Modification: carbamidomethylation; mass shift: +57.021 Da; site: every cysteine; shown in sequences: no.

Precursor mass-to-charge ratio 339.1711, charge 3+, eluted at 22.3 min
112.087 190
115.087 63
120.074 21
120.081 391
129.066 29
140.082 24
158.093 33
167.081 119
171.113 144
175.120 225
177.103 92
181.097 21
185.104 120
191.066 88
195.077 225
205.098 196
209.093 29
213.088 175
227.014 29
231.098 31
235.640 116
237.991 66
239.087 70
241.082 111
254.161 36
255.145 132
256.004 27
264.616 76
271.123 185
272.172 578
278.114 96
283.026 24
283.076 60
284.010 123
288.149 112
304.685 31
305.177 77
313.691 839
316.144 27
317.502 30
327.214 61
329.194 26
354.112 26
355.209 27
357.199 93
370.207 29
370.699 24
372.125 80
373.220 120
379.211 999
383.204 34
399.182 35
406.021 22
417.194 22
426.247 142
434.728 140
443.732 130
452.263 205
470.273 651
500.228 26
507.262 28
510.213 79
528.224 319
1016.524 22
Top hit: EEMRPTPR (99%)
PTMs: none
Elemental formula: C41H70N14O14S
Matched intensity: 64%
From protein: Maleylacetoacetate isomerase (GSTZ1, O43708)
Protein's organism: Homo sapiens
Neutral mass: 1014.491 Da
Order not shown by the fragments: none
Peak identities:
immonium R-NH3	112.087
y1-NH3	158.093
y1	175.120
a2	231.098
y4^2	235.640
b2-H2O	241.082
y2-H2O	254.161
y2-NH3	255.145
b4-H2O^2	264.616
y2	272.172
int(MR)	288.149
y5-H2O^2	304.685
y5-NH3^2	305.177
y5^2	313.691
y3-H2O	355.209
y6-H2O^2	370.207
y6-NH3^2	370.699
b3-H2O	372.125
y3	373.220
y6^2	379.211
int(EMR-H2O)	399.182
int(EMR)	417.194
y7-H2O^2	434.728
y7^2	443.732
y4-H2O	452.263
y4	470.273
b4-H2O	528.224

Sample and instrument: This one is from Homo sapiens. The method of fragmentation was HCD.